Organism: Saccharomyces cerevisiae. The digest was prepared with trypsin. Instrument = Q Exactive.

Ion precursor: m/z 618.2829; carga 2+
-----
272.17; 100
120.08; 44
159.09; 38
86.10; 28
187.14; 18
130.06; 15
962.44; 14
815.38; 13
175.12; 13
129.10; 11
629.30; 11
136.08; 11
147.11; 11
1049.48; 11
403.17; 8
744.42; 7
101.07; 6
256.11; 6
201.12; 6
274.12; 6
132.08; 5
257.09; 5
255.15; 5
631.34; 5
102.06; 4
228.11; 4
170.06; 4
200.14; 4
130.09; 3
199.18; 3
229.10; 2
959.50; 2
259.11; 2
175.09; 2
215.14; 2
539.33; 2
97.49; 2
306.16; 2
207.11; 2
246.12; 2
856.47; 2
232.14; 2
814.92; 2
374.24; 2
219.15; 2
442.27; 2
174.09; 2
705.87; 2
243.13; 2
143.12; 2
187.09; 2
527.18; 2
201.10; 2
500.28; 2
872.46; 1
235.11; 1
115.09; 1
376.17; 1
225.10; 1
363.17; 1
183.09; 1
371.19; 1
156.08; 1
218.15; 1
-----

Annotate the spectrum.
| m/z | ion |
|---|---|
| 175.12 | y1 |
| 272.17 | y2 |
| 629.30 | y5 |
| 815.38 | y6 |
| 962.44 | y7 |
| 1049.48 | y8 |
| 274.12 | b2 |
| 255.15 | y2-NH3 |
| 256.11 | b2-H2O |
| 403.17 | b3-H2O |
| 246.12 | a2 |
| 207.11 | int. SF-CO |
| 235.11 | int. SF |
| 101.07 | Q immonium |
| 120.08 | F immonium |
| 159.09 | W immonium |

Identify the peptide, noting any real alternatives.
WSFWNQDPR, probability 99%